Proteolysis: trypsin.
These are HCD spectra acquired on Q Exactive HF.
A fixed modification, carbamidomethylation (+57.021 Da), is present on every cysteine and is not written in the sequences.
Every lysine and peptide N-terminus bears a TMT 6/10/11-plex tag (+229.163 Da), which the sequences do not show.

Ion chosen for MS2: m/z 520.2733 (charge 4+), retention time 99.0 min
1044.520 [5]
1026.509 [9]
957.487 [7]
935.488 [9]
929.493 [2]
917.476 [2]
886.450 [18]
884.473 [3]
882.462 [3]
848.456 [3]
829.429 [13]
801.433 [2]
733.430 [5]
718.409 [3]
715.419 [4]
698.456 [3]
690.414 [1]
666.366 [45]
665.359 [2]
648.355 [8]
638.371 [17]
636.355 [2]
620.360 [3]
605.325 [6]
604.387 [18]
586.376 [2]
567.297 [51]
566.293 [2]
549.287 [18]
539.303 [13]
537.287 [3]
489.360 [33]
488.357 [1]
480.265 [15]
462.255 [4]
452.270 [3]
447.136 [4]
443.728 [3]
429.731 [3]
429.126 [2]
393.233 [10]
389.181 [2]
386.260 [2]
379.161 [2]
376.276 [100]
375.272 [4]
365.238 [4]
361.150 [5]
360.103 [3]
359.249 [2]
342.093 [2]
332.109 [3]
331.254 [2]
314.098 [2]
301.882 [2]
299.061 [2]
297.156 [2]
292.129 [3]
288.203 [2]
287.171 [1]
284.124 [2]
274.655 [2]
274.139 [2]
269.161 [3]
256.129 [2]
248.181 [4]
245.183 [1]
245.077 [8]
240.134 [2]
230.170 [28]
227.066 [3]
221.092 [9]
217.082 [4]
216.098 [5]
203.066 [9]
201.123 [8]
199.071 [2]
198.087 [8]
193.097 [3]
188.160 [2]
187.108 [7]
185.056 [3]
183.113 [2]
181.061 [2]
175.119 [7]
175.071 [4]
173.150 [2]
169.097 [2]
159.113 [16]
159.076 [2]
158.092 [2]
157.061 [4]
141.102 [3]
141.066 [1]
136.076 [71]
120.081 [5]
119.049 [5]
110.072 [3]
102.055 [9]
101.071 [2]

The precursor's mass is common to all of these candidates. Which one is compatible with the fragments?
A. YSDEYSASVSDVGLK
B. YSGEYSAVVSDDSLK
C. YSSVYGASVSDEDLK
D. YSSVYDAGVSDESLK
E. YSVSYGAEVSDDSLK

The answer is YSSVYGASVSDEDLK, option C. b and y ions matched in the spectrum: 5 for A, 6 for B, 15 for C, 8 for D and 9 for E.

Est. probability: 99%
Peak annotations: immonium E at 102.055 | immonium Y at 136.076 | internal AS-H2O at 141.066 | internal SS-H2O at 157.061 | internal AS at 159.076 | internal SV-CO at 159.113 | internal SV-H2O at 169.097 | internal SS at 175.071 | internal SD-H2O at 185.056 | internal SV at 187.108 | internal YG-CO at 193.097 | internal GAS-H2O at 198.087 | internal SD at 203.066 | internal GAS at 216.098 | internal DE-CO at 217.082 | internal YG at 221.092 | internal DE-H2O at 227.066 | intact tag at 230.170 | internal DE at 245.077 | y2²⁺ at 245.183 | internal SSV-H2O at 256.129 | internal SSV at 274.139 | internal YGA at 292.129 | internal SDE-H2O at 314.098 | internal SDE at 332.109 | internal DED-H2O at 342.093 | y1-NH3 at 359.249 | internal DED at 360.103 | a1 at 365.238 | y1 at 376.276 | internal YGAS at 379.161 | b1 at 393.233 | internal SDED at 447.136 | a2 at 452.270 | b2-H2O at 462.255 | b2 at 480.265 | y2 at 489.360 | a3 at 539.303 | b3-H2O at 549.287 | b3 at 567.297 | y3-H2O at 586.376 | y3 at 604.387 | a4 at 638.371 | b4-H2O at 648.355 | b4 at 666.366 | y4-H2O at 715.419 | y4 at 733.430 | a5 at 801.433 | b5 at 829.429 | y5 at 848.456 | b6 at 886.450 | y6-H2O at 917.476 | a7 at 929.493 | y6 at 935.488 | b7 at 957.487 | b8-H2O at 1026.509 | b8 at 1044.520